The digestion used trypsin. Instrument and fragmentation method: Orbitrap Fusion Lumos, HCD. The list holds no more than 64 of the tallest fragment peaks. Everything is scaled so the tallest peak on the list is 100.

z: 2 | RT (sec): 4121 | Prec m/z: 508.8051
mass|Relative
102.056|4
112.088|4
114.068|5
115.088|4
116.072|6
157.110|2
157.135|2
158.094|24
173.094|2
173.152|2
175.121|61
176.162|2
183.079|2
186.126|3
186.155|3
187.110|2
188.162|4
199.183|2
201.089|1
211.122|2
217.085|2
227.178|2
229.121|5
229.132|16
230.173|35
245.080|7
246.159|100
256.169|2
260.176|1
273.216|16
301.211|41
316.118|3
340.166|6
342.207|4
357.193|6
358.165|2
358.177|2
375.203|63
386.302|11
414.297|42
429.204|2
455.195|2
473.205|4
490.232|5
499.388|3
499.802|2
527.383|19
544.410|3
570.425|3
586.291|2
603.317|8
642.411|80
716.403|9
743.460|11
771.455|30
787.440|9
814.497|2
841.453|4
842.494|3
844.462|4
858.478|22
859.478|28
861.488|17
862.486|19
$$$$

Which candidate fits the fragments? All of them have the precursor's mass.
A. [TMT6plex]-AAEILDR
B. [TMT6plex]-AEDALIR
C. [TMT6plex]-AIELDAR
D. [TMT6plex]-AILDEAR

Best fit: D

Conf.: 99%
Peaks accounted for: 102.056: E immonium, 112.088: R-NH3 immonium, 157.110: y1-H2O, 158.094: y1-NH3, 173.094: int EA-CO, 175.121: y1, 183.079: int EA-H2O, 199.183: int IL-CO, 201.089: int EA, 217.085: int DE-CO, 227.178: int IL, 229.121: int LD, 229.132: y2-NH3, 230.173: intact tag, 245.080: int DE, 246.159: y2, 273.216: a1, 301.211: b1, 316.118: int DEA, 342.207: int ILD, 357.193: y3-H2O, 358.165: int LDE, 358.177: y3-NH3, 375.203: y3, 386.302: a2, 414.297: b2, 429.204: int LDEA, 473.205: y4-NH3, 490.232: y4, 499.388: a3, 499.802: precursor-H2O++, 527.383: b3, 586.291: y5-NH3, 603.317: y5, 642.411: b4, 716.403: y6, 743.460: a5, 771.455: b5, 814.497: a6, 842.494: b6